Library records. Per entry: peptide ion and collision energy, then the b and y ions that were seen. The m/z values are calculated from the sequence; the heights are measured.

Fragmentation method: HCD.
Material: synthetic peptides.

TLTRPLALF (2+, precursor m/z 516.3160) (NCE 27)
166.086:866 y1;
215.139:169 b2;
279.170:262 y2;
377.235:132 b7^2;
433.777:197 b8^2;
472.288:69 b4;
560.344:27 y5;
682.425:86 b6;
716.445:28 y6;
753.462:999 b7;
817.493:602 y7;
866.546:955 b8

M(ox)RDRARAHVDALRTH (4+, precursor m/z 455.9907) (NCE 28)
156.077:296 y1;
257.124:72 y2;
288.140:74 b4^2;
299.177:183 y5^2;
337.507:129 b8^3;
370.530:165 b9^3;
406.225:516 y7^2;
408.872:999 b10^3;
413.226:158 y3;
419.171:153 b3;
432.551:66 b11^3;
437.227:35 b7^2;
468.264:510 y12^3;
474.754:45 y8^2;
505.757:76 b8^2;
506.606:72 y13^3;
510.273:31 y9^2;
522.279:58 b13^3;
526.310:112 y4;
555.962:204 b14^3;
597.347:420 y5;
612.804:49 b10^2;
623.842:91 y11^2;
712.374:228 y6;
811.442:35 y7

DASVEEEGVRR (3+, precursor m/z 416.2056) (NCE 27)
175.119:30 y1;
187.071:119 b2;
244.159:25 y4^2;
274.103:24 b3;
308.680:35 y5^2;
331.220:2 y2;
373.201:73 y6^2;
430.288:1 y3;
437.723:360 y7^2;
487.257:274 y8^2;
530.773:999 y9^2;
566.291:33 y10^2;
616.353:5 y5;
745.395:4 y6;
874.438:5 y7

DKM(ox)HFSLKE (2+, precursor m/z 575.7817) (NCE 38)
148.060:551 y1;
244.129:456 b2;
276.155:999 y2;
338.150:31 b5^2;
380.703:41 y6^2;
381.666:108 b6^2;
389.239:100 y3;
391.165:77 b3;
454.221:41 y7^2;
476.271:228 y4;
502.255:43 b8^2;
528.224:199 b4;
623.340:221 y5;
675.292:140 b5;
760.399:277 y6;
762.324:149 b6;
875.408:131 b7;
907.434:63 y7

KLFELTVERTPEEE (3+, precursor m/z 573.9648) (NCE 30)
148.060:999 y1;
242.186:101 b2;
259.652:7 b4^2;
277.103:95 y2;
316.194:8 b5^2;
366.718:51 b6^2;
389.255:62 b3;
406.146:8 y3;
494.733:13 y8^2;
503.198:113 y4;
518.297:153 b4;
558.824:163 b9^2;
604.246:35 y5;
609.348:239 b10^2;
631.381:270 b5;
657.874:35 b11^2;
722.396:919 b12^2;
732.429:239 b6;
760.347:99 y6;
786.917:664 b13^2;
831.497:59 b7;
889.390:260 y7;
960.540:19 b8;
988.458:111 y8;
1089.506:28 y9;
1116.641:10 b9;
1202.590:66 y10;
1217.689:23 b10;
1331.633:50 y11

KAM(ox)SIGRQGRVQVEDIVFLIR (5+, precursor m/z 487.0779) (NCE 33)
175.119:184 y1;
200.139:10 b2;
201.147:8 y3^2;
274.681:45 y4^2;
288.203:164 y2;
324.216:6 y5^2;
380.710:6 b7^2;
401.287:240 y3;
443.579:9 b12^3;
476.602:18 b13^3;
515.303:6 y13^3;
519.616:28 b14^3;
547.291:13 b5;
548.355:528 y4;
551.301:6 b10^2;
557.958:999 b15^3;
595.653:98 b16^3;
600.835:6 b11^2;
647.424:31 y5;
768.427:6 y20^3;
836.433:261 b15^2;
892.975:50 b16^2;
942.510:11 b17^2

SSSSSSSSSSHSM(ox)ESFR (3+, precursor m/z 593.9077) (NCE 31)
175.071:601 b2;
175.119:120 y1;
262.103:62 b3;
409.219:58 y3;
455.198:63 y7^2;
498.714:61 y8^2;
538.262:42 y4;
542.230:124 y9^2;
585.746:293 y10^2;
629.262:481 y11^2;
672.778:731 y12^2;
685.297:65 y5;
716.294:999 y13^2;
759.810:777 y14^2;
772.329:249 y6;
803.326:995 y15^2;
846.842:78 y16^2;
909.388:83 y7;
996.420:82 y8;
1083.452:57 y9

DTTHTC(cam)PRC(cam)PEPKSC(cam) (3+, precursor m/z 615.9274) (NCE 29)
179.048:861 y1;
217.082:142 b2;
266.081:914 y2;
318.130:10 b3;
359.165:15 y6^2;
394.175:52 y3;
439.181:14 y7^2;
455.188:237 b4;
485.214:60 b8^2;
491.228:598 y4;
556.236:188 b5;
565.229:162 b9^2;
565.758:271 y9^2;
613.756:17 b10^2;
645.773:350 y10^2;
678.277:782 b11^2;
696.297:999 y11^2;
716.267:101 b6;
717.324:103 y6;
726.803:111 b12^2;
764.826:639 y12^2;
790.851:488 b13^2;
815.350:276 y13^2;
834.367:168 b14^2;
877.354:30 y7;
1130.508:41 y9;
1355.547:82 b11

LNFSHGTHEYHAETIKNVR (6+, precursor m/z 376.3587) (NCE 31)
175.119:761 y1;
228.134:34 b2;
258.666:103 y4^2;
274.187:385 y2;
315.208:36 y5^2;
356.537:101 y9^3;
365.732:61 y6^2;
388.230:999 y3;
430.253:35 y7^2;
462.235:121 b4;
465.772:137 y8^2;
499.592:55 y12^3;
516.325:727 y4;
534.301:244 y9^2;
552.281:175 y14^3;
615.833:41 y10^2;
629.409:63 y5;
680.354:44 y11^2;
730.457:173 y6;
859.500:156 y7;
930.537:151 y8